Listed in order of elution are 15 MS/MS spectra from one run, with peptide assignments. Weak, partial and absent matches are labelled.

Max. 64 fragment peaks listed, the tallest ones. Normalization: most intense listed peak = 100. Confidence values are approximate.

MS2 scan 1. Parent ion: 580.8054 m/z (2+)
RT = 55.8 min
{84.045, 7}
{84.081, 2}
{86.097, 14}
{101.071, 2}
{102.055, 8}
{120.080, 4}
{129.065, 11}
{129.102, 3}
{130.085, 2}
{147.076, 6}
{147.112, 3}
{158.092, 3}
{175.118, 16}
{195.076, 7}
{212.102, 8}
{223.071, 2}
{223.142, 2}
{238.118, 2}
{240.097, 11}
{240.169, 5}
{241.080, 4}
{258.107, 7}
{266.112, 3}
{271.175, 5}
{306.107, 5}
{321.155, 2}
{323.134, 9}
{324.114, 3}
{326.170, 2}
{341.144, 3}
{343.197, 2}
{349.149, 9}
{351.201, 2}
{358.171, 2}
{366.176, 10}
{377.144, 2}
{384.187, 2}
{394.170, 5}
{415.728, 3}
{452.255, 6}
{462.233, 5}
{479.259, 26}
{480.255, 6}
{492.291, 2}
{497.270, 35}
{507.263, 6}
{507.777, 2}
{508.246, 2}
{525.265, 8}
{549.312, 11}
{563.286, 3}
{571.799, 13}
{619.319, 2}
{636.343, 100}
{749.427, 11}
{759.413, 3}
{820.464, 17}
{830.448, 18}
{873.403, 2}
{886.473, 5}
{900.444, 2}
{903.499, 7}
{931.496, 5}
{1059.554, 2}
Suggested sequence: KGGKGELEEGR at M+1
Match confidence: 0.30
Alternative assignments: TQILNEEWK (confidence 0.30)
The fragments do not clearly separate these candidates.
Peak assignments (best match): 175.118: y1+, 158.092: y1-NH3+, 358.171: y6-NH3++, 900.444: y8-NH3+, 507.263: y10-H2O++, 571.799: prec-NH3++, 84.045: imm. E-H2O, 84.081: imm. K-NH3, 86.097: imm. L/I, 102.055: imm. E

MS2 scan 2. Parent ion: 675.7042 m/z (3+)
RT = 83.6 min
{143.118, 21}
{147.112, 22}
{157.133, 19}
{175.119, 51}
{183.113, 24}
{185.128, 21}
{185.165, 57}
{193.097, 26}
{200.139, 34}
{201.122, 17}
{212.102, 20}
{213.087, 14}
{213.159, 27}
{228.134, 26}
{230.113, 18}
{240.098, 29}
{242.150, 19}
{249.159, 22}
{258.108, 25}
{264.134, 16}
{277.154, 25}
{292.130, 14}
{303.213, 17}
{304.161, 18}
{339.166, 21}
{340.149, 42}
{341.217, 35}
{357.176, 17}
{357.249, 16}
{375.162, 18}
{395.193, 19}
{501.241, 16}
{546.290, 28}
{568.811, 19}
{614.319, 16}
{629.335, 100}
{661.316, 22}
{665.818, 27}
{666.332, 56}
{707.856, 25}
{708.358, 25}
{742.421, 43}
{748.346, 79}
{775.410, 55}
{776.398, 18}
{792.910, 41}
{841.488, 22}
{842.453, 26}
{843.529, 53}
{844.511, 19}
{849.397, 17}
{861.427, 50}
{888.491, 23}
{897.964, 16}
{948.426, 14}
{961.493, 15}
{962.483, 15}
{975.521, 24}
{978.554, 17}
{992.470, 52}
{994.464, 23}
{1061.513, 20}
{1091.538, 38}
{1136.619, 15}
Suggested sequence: LVQVGIYN[Deamidated]GTHVIPNDRK at M+1
Match confidence: 0.90
Modifications: deamidation on N8
Chemical formula: C90H146N26O27
Intensity explained: 27%
From protein: Glutamate receptor ionotropic, NMDA 1 (Grin1, P35438)
Order not fixed by the main ion series: L1-V2, G5-I6, Y7-N8, G9-T10, P14-D16
Peak assignments: 147.112: y1+, 303.213: y2+, 629.335: y5+, 742.421: y6+, 841.488: y7+, 978.554: y8+, 1136.619: y10+, 568.811: y10++, 707.856: y12++, 792.910: y14++, 213.159: b2+, 341.217: b3+, 897.964: y16-NH3++, 185.165: a2+, 708.358: y12++ M+1

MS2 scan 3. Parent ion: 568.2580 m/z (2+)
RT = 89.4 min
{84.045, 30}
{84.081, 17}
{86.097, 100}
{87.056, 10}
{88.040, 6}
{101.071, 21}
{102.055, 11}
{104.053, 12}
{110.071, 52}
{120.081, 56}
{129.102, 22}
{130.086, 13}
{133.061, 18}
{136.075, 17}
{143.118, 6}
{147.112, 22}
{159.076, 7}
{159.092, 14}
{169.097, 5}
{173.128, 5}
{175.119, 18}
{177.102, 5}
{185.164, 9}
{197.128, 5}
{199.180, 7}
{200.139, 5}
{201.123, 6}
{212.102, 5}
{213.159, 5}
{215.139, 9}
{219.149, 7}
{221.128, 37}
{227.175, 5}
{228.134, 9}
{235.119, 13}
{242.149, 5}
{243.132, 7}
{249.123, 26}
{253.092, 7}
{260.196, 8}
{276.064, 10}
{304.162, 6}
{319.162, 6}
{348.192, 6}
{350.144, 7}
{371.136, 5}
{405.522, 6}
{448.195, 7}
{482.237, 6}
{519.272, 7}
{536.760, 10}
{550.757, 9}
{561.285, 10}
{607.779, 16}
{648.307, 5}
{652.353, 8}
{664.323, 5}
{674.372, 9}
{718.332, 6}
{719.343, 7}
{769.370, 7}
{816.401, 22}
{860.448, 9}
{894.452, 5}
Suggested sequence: DC[Carbamidomethyl]WLIEGDK
Match confidence: 0.90
Modifications: carbamidomethylation on C2
Chemical formula: C49H74N12O17S
Intensity explained: 33%
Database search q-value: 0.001
Order not fixed by the main ion series: D1-C2, I5-E6, G7-D8
Peak assignments: 147.112: y1+, 319.162: y3+, 561.285: y5+, 674.372: y6+, 860.448: y7+, 276.064: b2+, 129.102: y1-H2O+, 130.086: y1-NH3+, 88.040: a1+, 84.045: imm. E-H2O, 84.081: imm. K-NH3, 86.097: imm. L/I, 102.055: imm. E, 159.092: imm. W

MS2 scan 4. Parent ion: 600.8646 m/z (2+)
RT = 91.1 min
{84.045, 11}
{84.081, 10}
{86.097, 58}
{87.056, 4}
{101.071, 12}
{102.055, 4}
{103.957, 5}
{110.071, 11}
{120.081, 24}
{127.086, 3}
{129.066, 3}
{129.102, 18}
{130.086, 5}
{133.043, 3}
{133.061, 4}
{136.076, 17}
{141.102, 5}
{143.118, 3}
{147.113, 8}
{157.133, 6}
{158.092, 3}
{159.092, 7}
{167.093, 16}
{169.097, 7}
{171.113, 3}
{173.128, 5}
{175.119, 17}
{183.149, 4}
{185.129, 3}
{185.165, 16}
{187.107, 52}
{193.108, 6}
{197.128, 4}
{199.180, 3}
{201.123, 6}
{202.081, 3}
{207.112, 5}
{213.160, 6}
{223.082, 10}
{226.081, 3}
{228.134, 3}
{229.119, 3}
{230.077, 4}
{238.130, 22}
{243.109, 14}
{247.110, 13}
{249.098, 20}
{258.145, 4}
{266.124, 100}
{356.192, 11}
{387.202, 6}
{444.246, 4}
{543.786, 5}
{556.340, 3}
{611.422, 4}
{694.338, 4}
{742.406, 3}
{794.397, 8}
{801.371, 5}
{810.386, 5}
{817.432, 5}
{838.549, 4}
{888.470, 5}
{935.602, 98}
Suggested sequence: AH[Carbamidomethyl]PNLPILIR
Match confidence: 0.65
Alternative assignments: [Carbamidomethyl]-AHPNLPILIR (confidence 0.20)
The site of the modification is ambiguous.
From protein: NADH dehydrogenase [ubiquinone] 1 alpha subcomplex subunit 2 (Ndufa2, Q9CQ75)
Peak assignments (best match): 175.119: y1+, 611.422: y5+, 838.549: y7+, 935.602: y8+, 266.124: b2+, 158.092: y1-NH3+, 238.130: a2+, 228.134: internal NL, 86.097: imm. L/I, 87.056: imm. N, 110.071: imm. H

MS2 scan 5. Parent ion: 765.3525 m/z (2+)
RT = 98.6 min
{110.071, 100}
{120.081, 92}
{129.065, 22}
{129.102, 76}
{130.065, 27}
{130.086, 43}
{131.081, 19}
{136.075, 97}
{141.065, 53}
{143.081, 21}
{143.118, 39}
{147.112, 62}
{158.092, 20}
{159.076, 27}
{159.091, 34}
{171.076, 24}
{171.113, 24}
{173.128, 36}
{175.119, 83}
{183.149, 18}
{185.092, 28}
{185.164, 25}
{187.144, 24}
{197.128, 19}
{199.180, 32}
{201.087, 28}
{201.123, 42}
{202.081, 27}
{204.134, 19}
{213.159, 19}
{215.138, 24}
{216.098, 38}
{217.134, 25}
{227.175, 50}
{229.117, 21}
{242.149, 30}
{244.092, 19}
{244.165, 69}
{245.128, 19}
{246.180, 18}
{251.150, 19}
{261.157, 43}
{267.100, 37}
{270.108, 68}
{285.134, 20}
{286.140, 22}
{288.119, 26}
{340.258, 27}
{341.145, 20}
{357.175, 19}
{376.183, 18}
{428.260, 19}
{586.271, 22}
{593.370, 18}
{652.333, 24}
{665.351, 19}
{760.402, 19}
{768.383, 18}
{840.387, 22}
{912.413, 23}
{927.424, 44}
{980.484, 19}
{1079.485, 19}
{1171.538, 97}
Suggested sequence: GTEAPFSGMYLN[Deamidated]NK
Match confidence: 0.90
Alternative assignments: GTEAPFSGMYLNN[Deamidated]K (confidence 0.10)
The site of the modification is ambiguous.
Modifications: deamidation on N12
Chemical formula: C67H100N16O23S
Intensity explained: 39%
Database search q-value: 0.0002
From protein: Methionine-R-sulfoxide reductase B2, mitochondrial (Msrb2, Q78J03)
Order not fixed by the main ion series: G1-T2, P5-F6, G8-M9, Y10-L11
Peak assignments (best match): 147.112: y1+, 261.157: y2+, 376.183: y3+, 652.333: y5+, 840.387: y7+, 927.424: y8+, 1171.538: y10+, 586.271: y10++, 159.076: b2+, 288.119: b3+, 129.102: y1-H2O+, 130.086: y1-NH3+, 141.065: b2-H2O+, 270.108: b3-H2O+, 341.145: b4-H2O+, 131.081: a2+, 120.081: imm. F, 136.075: imm. Y

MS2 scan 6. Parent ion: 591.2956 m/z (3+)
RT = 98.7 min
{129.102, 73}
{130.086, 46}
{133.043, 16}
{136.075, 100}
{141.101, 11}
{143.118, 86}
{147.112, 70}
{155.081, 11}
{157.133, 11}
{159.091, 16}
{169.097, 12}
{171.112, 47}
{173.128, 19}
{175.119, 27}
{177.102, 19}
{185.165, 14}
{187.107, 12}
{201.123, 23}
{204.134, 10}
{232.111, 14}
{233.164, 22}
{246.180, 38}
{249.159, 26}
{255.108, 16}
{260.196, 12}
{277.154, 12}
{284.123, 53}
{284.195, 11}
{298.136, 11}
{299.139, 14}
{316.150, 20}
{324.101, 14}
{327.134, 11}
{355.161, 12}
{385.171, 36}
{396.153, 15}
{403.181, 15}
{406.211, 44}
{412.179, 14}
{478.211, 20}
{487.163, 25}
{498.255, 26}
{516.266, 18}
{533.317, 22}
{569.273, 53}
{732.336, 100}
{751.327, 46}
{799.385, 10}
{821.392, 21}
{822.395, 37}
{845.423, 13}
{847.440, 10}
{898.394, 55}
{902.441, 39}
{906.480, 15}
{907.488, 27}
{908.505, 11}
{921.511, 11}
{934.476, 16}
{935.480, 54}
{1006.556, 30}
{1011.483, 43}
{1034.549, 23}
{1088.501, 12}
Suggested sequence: ISN[Deamidated]VTPADAGIYYC[Carbamidomethyl]VK
Match confidence: 0.90
Modifications: deamidation on N3 and carbamidomethylation on C14
Chemical formula: C79H122N18O26S
Intensity explained: 50%
From protein: Tyrosine-protein phosphatase non-receptor type substrate 1 (Sirpa, P97797)
Order not fixed by the main ion series: I1-S2, V4-T5, P6-A7
Peak assignments: 147.112: y1+, 246.180: y2+, 406.211: y3+, 569.273: y4+, 732.336: y5+, 845.423: y6+, 902.441: y7+, 1088.501: y9+, 201.123: b2+, 316.150: b3+, 516.266: b5+, 799.385: b8+, 129.102: y1-H2O+, 130.086: y1-NH3+, 298.136: b3-H2O+, 498.255: b5-H2O+, 173.128: a2+, 284.123: internal PAD, 355.161: internal PADA, 385.171: internal TPAD, 403.181: internal SN[Deamidated]VT, 412.179: internal PADAG, 487.163: internal YYC[Carbamidomethyl], 133.043: imm. C(cam), 136.075: imm. Y

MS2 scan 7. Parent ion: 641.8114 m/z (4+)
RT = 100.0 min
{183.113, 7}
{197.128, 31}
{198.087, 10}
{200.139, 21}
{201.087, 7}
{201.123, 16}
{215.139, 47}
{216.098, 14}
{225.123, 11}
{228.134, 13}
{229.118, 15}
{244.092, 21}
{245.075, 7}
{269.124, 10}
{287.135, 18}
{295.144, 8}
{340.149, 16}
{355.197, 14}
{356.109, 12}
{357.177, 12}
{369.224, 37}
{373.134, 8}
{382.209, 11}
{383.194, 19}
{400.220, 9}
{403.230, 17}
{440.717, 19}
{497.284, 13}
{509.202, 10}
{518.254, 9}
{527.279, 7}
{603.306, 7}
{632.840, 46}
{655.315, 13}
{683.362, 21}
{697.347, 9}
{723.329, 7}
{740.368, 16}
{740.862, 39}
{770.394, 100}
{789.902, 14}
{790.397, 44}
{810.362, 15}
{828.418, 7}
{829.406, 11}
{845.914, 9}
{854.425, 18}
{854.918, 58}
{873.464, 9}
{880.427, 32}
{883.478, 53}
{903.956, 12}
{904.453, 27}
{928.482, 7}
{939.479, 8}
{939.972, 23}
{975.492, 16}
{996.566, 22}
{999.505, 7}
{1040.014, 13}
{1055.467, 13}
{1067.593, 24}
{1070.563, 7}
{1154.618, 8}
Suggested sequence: EIDQEAAVEVSQ[Deamidated]LRDPQHDLDR
Match confidence: 0.95
Modifications: deamidation on Q12
Chemical formula: C106H170N32O42
Intensity explained: 36%
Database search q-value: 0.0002
From protein: Cytochrome b-c1 complex subunit Rieske, mitochondrial (Uqcrfs1, Q9CR68)
Order not fixed by the main ion series: E1-Q4, Q12-D15, P16-Q17, L20-R22
Peak assignments: 403.230: y3+, 518.254: y4+, 655.315: y5+, 880.427: y7+, 440.717: y7++, 697.347: y11++, 740.862: y12++, 790.397: y13++, 854.918: y14++, 904.453: y15++, 603.306: y15+++, 939.972: y16++, 975.492: y17++, 1040.014: y18++, 845.914: y14-H2O++, 225.123: b2-H2O+, 340.149: b3-H2O+, 215.139: a2+, 357.177: internal IDQ, 373.134: internal DQE

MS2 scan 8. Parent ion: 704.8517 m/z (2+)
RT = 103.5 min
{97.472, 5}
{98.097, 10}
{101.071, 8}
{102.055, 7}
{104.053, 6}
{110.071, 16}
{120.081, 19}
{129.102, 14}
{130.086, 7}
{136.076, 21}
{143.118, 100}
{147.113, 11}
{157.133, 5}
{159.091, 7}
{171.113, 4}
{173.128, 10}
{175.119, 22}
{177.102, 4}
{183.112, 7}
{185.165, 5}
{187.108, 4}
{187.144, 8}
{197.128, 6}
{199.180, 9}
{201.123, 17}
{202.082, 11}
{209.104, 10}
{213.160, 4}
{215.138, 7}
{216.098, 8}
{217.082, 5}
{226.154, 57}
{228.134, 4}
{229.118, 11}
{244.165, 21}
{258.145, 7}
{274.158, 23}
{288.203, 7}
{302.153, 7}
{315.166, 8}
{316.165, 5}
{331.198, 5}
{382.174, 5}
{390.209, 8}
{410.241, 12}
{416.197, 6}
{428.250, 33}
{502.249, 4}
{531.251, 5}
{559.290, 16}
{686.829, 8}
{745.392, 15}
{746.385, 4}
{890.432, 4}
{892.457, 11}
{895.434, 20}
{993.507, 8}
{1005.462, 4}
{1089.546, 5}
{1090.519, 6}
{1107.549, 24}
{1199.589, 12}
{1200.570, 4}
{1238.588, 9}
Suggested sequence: [Carbamidomethyl]-IMNTFSVMPSPK
Match confidence: 0.85
Modifications: carbamidomethylation on the N-terminus
Chemical formula: C62H101N15O18S2
Intensity explained: 57%
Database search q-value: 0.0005
Order not fixed by the main ion series: S6-V7
Peak assignments: 147.113: y1+, 244.165: y2+, 331.198: y3+, 428.250: y4+, 559.290: y5+, 745.392: y7+, 892.457: y8+, 993.507: y9+, 1107.549: y10+, 1238.588: y11+, 171.113: b1+, 302.153: b2+, 416.197: b3+, 129.102: y1-H2O+, 130.086: y1-NH3+, 226.154: y2-H2O+, 410.241: y4-H2O+, 1089.546: y10-H2O+, 1090.519: y10-NH3+, 143.118: a1+, 274.158: a2+, 187.108: internal SV, 216.098: internal NT, 104.053: imm. M, 120.081: imm. F

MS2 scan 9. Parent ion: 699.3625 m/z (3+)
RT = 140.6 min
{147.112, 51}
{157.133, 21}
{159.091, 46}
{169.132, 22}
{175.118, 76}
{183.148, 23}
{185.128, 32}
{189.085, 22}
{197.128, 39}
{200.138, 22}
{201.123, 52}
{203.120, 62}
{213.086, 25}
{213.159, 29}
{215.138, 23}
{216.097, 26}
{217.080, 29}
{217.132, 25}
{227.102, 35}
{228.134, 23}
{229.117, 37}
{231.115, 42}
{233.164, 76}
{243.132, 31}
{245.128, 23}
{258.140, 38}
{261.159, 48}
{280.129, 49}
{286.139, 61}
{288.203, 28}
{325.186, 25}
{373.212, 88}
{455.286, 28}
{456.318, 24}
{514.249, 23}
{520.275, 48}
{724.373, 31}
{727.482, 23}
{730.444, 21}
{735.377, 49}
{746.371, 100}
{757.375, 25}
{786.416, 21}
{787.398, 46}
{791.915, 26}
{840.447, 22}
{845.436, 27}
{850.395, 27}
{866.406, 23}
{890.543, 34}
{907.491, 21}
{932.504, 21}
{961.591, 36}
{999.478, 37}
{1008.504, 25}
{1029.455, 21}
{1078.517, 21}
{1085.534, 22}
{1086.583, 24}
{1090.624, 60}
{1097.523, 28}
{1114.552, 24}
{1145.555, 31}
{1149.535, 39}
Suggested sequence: [Carbamidomethyl]-LDLDLPVQHYVPEFPEK
Match confidence: 0.65
Peak assignments: 147.112: y1+, 373.212: y3+, 520.275: y4+, 746.371: y6+, 845.436: y7+, 1008.504: y8+, 1145.555: y9+, 735.377: y12++, 791.915: y13++, 286.139: b2+, 514.249: b4+, 258.140: a2+, 325.186: internal PVQ, 724.373: internal PVQHYV

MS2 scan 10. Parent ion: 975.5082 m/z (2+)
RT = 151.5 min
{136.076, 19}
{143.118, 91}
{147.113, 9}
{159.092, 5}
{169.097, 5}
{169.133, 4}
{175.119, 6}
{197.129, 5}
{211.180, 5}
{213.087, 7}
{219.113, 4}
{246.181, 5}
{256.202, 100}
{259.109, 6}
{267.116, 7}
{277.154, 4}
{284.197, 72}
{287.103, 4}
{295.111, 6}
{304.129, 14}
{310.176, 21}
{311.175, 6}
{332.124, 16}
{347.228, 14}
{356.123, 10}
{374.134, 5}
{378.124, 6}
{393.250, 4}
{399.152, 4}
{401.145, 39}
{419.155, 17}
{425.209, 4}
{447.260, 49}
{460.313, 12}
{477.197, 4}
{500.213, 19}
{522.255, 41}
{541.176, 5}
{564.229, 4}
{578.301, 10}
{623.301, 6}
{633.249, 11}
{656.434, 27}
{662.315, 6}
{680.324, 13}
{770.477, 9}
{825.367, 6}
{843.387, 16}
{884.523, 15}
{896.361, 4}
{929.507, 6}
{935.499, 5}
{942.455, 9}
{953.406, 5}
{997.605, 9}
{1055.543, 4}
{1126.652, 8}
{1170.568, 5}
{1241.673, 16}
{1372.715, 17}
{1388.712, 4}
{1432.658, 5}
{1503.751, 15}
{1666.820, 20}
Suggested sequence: [Carbamidomethyl]-ILYMMDEINNPVLTVK
Match confidence: 0.70
Peak assignments: 147.113: y1+, 246.181: y2+, 347.228: y3+, 460.313: y4+, 656.434: y6+, 770.477: y7+, 884.523: y8+, 997.605: y9+, 1126.652: y10+, 1241.673: y11+, 1372.715: y12+, 1503.751: y13+, 1666.820: y14+, 284.197: b2+, 447.260: b3+, 578.301: b4+, 953.406: b7+, 143.118: a1+, 256.202: a2+, 169.133: internal PV-CO, 197.129: internal PV, 267.116: internal YM-CO, 277.154: internal LY, 295.111: internal YM, 541.176: internal YMMD, 136.076: imm. Y

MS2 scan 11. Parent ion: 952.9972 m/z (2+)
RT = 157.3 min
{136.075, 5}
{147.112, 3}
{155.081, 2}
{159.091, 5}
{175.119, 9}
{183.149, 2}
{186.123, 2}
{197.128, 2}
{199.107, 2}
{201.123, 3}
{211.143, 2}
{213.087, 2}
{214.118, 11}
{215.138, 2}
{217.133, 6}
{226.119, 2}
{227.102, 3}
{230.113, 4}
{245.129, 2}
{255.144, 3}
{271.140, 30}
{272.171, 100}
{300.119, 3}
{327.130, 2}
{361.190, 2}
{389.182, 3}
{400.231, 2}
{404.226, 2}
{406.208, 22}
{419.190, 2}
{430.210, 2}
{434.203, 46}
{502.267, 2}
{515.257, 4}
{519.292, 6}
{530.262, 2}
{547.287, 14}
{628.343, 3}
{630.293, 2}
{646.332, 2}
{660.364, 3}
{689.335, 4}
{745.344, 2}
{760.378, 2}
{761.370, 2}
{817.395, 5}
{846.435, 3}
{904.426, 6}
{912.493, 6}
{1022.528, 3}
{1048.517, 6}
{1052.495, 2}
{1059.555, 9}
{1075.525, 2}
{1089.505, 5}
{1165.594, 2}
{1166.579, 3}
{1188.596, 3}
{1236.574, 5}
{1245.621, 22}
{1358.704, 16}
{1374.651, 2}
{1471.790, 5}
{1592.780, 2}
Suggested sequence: [Carbamidomethyl]-VGGYILGEFGNLIAGDPR
Match confidence: 0.75
Peak assignments: 175.119: y1+, 272.171: y2+, 515.257: y5+, 628.343: y6+, 912.493: y9+, 1059.555: y10+, 1188.596: y11+, 1245.621: y12+, 1358.704: y13+, 1471.790: y14+, 214.118: b2+, 271.140: b3+, 434.203: b4+, 547.287: b5+, 660.364: b6+, 846.435: b8+, 255.144: y2-NH3+, 186.123: a2+, 406.208: a4+, 519.292: a5+, 213.087: internal DP, 136.075: imm. Y

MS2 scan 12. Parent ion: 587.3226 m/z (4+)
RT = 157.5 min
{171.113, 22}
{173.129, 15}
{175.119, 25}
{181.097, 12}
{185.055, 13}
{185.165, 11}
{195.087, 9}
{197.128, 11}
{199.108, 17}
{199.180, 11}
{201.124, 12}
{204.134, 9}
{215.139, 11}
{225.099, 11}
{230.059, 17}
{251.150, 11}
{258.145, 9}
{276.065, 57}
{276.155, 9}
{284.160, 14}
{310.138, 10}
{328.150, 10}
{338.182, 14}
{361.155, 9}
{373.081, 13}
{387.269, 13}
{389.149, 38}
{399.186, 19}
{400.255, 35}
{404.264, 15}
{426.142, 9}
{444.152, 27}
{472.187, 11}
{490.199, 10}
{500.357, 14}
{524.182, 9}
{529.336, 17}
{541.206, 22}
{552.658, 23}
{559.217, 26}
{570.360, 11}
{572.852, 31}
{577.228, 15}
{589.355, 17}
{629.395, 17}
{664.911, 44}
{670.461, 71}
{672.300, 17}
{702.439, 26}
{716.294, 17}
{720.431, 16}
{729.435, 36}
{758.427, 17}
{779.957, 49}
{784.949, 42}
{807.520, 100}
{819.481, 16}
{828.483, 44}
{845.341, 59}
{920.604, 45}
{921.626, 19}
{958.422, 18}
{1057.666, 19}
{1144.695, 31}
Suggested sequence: C[Carbamidomethyl]N[Deamidated]LTSIPTEALSHLHGLIVLR at M+1
Match confidence: 0.90
Modifications: carbamidomethylation on C1 and deamidation on N2
Chemical formula: C103H173N29O31S
Intensity explained: 70%
From protein: Leucine-rich repeat and immunoglobulin-like domain-containing nogo receptor-interacting protein 1 (Lingo1, Q9D1T0)
Order not fixed by the main ion series: C1-N2, G16-L17, V19-L20
Peak assignments: 175.119: y1+, 387.269: y3+, 500.357: y4+, 670.461: y6+, 807.520: y7+, 404.264: y7++, 920.604: y8+, 1057.666: y9+, 529.336: y9++, 1144.695: y10+, 572.852: y10++, 629.395: y11++, 664.911: y12++, 729.435: y13++, 779.957: y14++, 828.483: y15++, 552.658: y15+++, 276.065: b2+, 389.149: b3+, 490.199: b4+, 577.228: b5+, 720.431: y13-H2O++, 819.481: y15-H2O++, 472.187: b4-H2O+, 559.217: b5-H2O+, 672.300: b6-H2O+, 361.155: a3+, 171.113: internal GL, 173.129: internal SI-CO, 181.097: internal PT-H2O, 195.087: internal HG, 197.128: internal LT-H2O, 199.108: internal PT, 201.124: internal SI, 215.139: internal LT, 225.099: internal SH, 251.150: internal HL, 310.138: internal PTE-H2O, 328.150: internal PTE, 338.182: internal LSH, 399.186: internal PTEA

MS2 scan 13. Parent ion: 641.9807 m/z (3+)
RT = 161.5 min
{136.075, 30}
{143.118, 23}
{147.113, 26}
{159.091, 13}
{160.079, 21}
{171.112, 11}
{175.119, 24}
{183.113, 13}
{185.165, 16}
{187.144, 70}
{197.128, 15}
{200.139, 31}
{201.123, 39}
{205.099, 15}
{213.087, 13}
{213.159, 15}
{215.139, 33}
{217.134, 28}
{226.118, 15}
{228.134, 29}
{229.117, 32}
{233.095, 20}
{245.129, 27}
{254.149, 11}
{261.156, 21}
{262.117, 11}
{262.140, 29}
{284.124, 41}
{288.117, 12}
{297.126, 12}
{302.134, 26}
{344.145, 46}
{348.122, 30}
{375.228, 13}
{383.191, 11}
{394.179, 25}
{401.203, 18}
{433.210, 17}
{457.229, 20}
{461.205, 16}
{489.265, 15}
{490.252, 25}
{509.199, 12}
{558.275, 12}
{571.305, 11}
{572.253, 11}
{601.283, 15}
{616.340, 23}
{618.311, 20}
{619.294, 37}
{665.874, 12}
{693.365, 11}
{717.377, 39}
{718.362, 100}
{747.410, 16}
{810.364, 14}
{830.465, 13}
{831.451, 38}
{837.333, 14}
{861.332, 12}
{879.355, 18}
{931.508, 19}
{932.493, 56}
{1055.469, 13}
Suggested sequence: MTDIMTEGITIVEDIN[Deamidated]K
Match confidence: 0.98
Modifications: deamidation on N16
Chemical formula: C81H138N18O31S2
Intensity explained: 37%
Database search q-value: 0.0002
From protein: Syntaxin-binding protein 1 (Stxbp1, O08599)
Order not fixed by the main ion series: M1-T2, M5-G8
Peak assignments: 147.113: y1+, 262.140: y2+, 375.228: y3+, 490.252: y4+, 619.294: y5+, 718.362: y6+, 831.451: y7+, 932.493: y8+, 233.095: b2+, 348.122: b3+, 461.205: b4+, 879.355: b8+, 601.283: y5-H2O+, 205.099: a2+, 433.210: a4+, 288.117: internal TEG, 344.145: internal VED, 401.203: internal TEGI, 457.229: internal IVED

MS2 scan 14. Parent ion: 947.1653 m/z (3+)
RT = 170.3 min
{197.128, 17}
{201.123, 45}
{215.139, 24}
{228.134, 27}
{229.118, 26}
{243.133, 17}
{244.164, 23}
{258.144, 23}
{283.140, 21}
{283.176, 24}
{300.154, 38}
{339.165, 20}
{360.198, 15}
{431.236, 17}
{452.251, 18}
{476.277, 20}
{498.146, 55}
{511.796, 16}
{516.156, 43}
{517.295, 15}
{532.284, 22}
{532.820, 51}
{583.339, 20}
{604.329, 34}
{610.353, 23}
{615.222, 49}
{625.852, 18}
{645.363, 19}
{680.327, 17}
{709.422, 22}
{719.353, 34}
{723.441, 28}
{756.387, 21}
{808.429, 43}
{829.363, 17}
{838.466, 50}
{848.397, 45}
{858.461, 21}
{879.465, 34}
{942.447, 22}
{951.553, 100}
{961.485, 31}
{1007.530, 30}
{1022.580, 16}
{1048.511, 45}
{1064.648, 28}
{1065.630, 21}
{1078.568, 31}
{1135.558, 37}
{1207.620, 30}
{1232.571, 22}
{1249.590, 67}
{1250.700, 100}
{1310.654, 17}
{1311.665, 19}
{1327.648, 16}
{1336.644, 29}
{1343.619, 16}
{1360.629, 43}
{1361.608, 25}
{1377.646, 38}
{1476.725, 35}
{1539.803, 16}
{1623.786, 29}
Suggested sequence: DLPK[Carbamidomethyl]VVELLADIVQNSSLEDSQIEK
Match confidence: 0.70
Peak assignments: 517.295: y4+, 604.329: y5+, 719.353: y6+, 848.397: y7+, 961.485: y8+, 1048.511: y9+, 1135.558: y10+, 1249.590: y11+, 1377.646: y12+, 1476.725: y13+, 229.118: b2+, 610.353: b5+, 709.422: b6+, 838.466: b7+, 951.553: b8+, 476.277: b8++, 1064.648: b9+, 532.820: b9++, 1250.700: b11+, 625.852: b11++, 258.144: y2-H2O+, 1232.571: y11-NH3+, 1360.629: y12-NH3+, 680.327: y12-H2O++, 201.123: a2+, 215.139: internal EL-CO, 228.134: internal VQ, 243.133: internal EL, 283.176: internal PK[Carbamidomethyl], 300.154: internal LAD, 723.441: internal PK[Carbamidomethyl]VVEL

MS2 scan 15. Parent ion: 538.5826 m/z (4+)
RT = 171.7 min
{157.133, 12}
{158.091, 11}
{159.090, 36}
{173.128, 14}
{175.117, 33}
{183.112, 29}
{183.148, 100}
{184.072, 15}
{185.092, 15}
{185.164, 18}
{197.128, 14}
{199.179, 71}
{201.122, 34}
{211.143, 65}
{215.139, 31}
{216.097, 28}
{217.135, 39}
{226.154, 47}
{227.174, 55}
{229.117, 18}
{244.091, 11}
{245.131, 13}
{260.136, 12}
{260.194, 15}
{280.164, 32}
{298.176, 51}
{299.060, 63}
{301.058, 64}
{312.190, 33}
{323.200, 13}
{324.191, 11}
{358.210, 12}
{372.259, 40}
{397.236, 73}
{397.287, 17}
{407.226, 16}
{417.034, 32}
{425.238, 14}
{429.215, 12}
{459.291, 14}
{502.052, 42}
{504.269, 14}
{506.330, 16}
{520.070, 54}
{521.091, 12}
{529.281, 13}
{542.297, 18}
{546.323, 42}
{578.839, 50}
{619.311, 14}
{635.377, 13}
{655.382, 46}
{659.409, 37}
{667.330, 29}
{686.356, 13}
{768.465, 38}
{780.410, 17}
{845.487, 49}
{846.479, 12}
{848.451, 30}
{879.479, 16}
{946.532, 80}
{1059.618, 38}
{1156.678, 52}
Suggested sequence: IILPSLMLLPLTWLSSPKK at M+1
Match confidence: 0.99
Modifications: none
Chemical formula: C104H176N22O24S
Intensity explained: 42%
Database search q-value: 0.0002
Order not fixed by the main ion series: L3-M7, P17-K19
Peak assignments: 372.259: y3+, 459.291: y4+, 546.323: y5+, 659.409: y6+, 845.487: y7+, 946.532: y8+, 1059.618: y9+, 1156.678: y10+, 578.839: y10++, 635.377: y11++, 227.174: b2+, 768.465: b7+, 506.330: b5-H2O+, 199.179: a2+, 280.164: internal LPS-H2O, 298.176: internal LPS, 312.190: internal PLT, 429.215: internal PSLM, 542.297: internal PSLML, 655.382: internal PSLMLL, 159.090: imm. W

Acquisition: Sample origin: Mus musculus. Sample conditions: genotype: wild type. Digestion protease: trypsin. Setup: Q Exactive Plus, HCD.